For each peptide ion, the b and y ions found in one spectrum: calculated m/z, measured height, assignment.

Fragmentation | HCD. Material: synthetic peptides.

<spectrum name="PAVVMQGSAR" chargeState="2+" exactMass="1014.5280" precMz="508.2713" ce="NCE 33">
<mz>169.097 175.119 246.156 268.166 325.158 333.188 367.234 374.692 390.210 498.274 518.268 626.333 649.309 748.377 847.445 918.483</mz>
<abundance>99 8 2 60 1 2 13 1 17 2 29 1 82 100 80 58</abundance>
<assignment>"b2" "y1" "y2" "b3" "y6^2" "y3" "b4" "y7^2" "y4" "b5" "y5" "b6" "y6" "y7" "y8" "y9"</assignment>
</spectrum>

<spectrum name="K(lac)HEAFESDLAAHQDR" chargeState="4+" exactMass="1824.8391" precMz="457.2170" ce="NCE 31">
<mz>169.595 175.119 229.115 269.635 270.812 272.129 278.135 290.146 313.654 338.182 343.169 349.172 381.179 405.714 418.204 424.535 451.206 463.228 467.225 506.744 508.720 538.262 551.250 555.263 565.262 571.265 626.300 644.799 680.318 685.330 697.338 810.422 814.373 901.405 925.449 1016.432</mz>
<abundance>1 32 9 12 1 3 24 13 11 50 3 58 2 37 35 1 1 32 38 83 1 100 2 48 2 19 49 2 5 35 44 7 15 3 2 1</abundance>
<assignment>"b2^2" "y1" "b5^3" "b4^2" "y7^3" "b6^3" "y4^2" "y2" "y5^2" "b2" "b5^2" "y6^2" "y10^3" "y7^2" "y3" "b11^3" "b7^2" "y8^2" "b3" "y9^2" "b8^2" "b4" "b14^3" "y4" "b9^2" "y10^2" "y5" "y11^2" "y12^2" "b5" "y6" "y7" "b6" "b7" "y8" "b8"</assignment>
</spectrum>

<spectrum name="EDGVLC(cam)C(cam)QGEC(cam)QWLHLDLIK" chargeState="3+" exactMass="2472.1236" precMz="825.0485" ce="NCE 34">
<mz>147.113 187.144 245.077 260.197 302.098 373.281 401.167 488.308 514.251 601.392 663.355 738.451 756.387 851.535 900.432 980.447 1036.989 1037.614 1165.673 1325.703 1454.746 1511.767 1799.857</mz>
<abundance>88 9 28 37 100 32 37 40 14 45 14 91 21 48 28 34 19 33 8 33 8 52 12</abundance>
<assignment>"y1" "y3^2" "b2" "y2" "b3" "y3" "b4" "y4" "b5" "y5" "y10^2" "y6" "y12^2" "y7" "y14^2" "y15^2" "y16^2" "y8" "y9" "y10" "y11" "y12" "y14"</assignment>
</spectrum>

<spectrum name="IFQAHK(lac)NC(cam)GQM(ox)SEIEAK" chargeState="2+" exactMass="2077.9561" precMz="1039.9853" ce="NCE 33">
<mz>218.150 347.193 389.218 460.277 597.314 797.430 1008.467</mz>
<abundance>91 54 57 33 62 100 54</abundance>
<assignment>"y2" "y3" "b3" "y4" "b5" "b6" "y9"</assignment>
</spectrum>